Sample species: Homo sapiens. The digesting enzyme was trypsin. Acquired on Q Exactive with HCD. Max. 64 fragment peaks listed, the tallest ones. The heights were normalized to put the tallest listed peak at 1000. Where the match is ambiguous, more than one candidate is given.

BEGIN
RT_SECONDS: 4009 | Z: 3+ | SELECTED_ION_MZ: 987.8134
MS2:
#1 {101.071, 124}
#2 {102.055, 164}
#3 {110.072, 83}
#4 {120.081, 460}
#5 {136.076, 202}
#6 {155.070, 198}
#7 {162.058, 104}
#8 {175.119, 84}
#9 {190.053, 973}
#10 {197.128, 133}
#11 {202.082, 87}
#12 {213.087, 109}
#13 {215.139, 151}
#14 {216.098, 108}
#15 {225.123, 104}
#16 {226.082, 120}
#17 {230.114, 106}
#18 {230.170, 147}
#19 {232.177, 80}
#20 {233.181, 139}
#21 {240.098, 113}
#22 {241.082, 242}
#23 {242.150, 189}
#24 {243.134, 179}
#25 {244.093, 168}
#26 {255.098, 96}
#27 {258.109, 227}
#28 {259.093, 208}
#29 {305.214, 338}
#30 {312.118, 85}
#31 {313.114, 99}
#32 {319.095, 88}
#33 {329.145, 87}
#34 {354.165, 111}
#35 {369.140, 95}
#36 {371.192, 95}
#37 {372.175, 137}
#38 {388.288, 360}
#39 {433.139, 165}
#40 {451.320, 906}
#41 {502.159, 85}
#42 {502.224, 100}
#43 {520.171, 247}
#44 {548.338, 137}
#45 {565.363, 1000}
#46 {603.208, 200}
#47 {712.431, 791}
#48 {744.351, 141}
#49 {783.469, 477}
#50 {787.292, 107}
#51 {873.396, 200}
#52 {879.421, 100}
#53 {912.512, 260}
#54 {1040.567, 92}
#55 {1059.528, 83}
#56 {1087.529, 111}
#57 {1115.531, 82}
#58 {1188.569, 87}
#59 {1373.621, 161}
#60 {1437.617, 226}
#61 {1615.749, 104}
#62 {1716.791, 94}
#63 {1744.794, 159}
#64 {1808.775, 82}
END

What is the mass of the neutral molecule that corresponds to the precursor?
Subtract 1.00728 from the m/z and multiply the result by 3: 2960.418 Da.

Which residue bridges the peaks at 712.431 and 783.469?
The gap is 71.038, which matches alanine (A), residue mass 71.037.

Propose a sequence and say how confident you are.
- [+42.0106]-M[+15.9949]ENSTTTISREELEELQEAFNK[+304.2071] - 99%

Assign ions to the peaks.
451.320 -> y1 | 565.363 -> y2 | 712.431 -> y3 | 783.469 -> y4 | 912.512 -> y5 | 1040.567 -> y6 | 190.053 -> b1 | 319.095 -> b2 | 433.139 -> b3 | 520.171 -> b4 | 1437.617 -> b12 | 1808.775 -> b15 | 548.338 -> y2-NH3 | 255.098 -> b2-CH4SO | 369.140 -> b3-CH4SO | 502.159 -> b4-H2O | 603.208 -> b5-H2O | 1115.531 -> b10-CH4SO | 1373.621 -> b12-CH4SO | 1615.749 -> b14-CH4SO | 1744.794 -> b15-CH4SO | 162.058 -> a1 | 197.128 -> int TI-H2O | 202.082 -> int NS | 215.139 -> int TI | 216.098 -> int EN-CO | 225.123 -> int EL-H2O | 226.082 -> int EN-H2O | 230.114 -> int QE-CO | 240.098 -> int QE-H2O | 241.082 -> int EE-H2O | 242.150 -> int LQ | 243.134 -> int EL | 244.093 -> int EN | 258.109 -> int QE | 259.093 -> int EE | 329.145 -> int QEA | 354.165 -> int EEL-H2O | 371.192 -> int ELQ | 372.175 -> int EEL | 502.224 -> int SREE | 101.071 -> imm. Q | 102.055 -> imm. E | 120.081 -> imm. F | 305.214 -> intact tag

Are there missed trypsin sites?
1; cleavage was missed after R10.

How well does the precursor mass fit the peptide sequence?
From the calculated m/z, 987.8155, an error of -2.1 ppm follows.

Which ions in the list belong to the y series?
y1, y2, y3, y4, y5 and y6.